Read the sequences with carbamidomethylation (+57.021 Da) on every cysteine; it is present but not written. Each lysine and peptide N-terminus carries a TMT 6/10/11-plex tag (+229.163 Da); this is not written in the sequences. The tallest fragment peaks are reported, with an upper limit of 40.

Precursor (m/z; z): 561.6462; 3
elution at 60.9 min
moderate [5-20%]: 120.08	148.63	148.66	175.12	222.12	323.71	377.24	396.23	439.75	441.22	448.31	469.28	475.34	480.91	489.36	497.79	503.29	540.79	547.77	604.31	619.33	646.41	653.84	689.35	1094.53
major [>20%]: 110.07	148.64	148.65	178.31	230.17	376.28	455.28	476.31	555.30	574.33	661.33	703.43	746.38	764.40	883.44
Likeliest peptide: FVIGGPHGDAGLTGR
Probability correct: 0.99
PTMs: only the fixed ones | Bonds covered: 12 of 14 | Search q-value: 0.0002 | Precursor neutral mass: 1681.917 Da
Ions assigned: [(175.12, "y(1)"), (503.29, "y(5)"), (574.33, "y(6)"), (689.35, "y(7)"), (746.38, "y(8)"), (883.44, "y(9)"), (1094.53, "y(12)"), (547.77, "y(12)++"), (604.31, "y(13)++"), (653.84, "y(14)++"), (377.24, "b(1)"), (476.31, "b(2)"), (646.41, "b(4)"), (703.43, "b(5)"), (469.28, "b(7)++"), (497.79, "b(8)++"), (555.30, "b(9)++"), (619.33, "b(11)++"), (448.31, "a(2)"), (110.07, "H immonium"), (120.08, "F immonium"), (230.17, "intact tag")]

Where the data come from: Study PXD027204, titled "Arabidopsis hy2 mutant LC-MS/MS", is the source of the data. The sample material stems from Arabidopsis thaliana. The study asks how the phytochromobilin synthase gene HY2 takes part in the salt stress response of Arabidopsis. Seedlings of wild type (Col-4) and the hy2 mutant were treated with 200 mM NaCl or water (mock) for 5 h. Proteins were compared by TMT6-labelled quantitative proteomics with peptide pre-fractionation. Experimental condition: strain: Col-4; material: seedlings; genotype: wild type; medium: half-strength Murashige and Skoog, 1% sucrose, agar; fraction: 5. The digestion used trypsin. How were the spectra acquired? On Orbitrap Fusion Lumos, using HCD.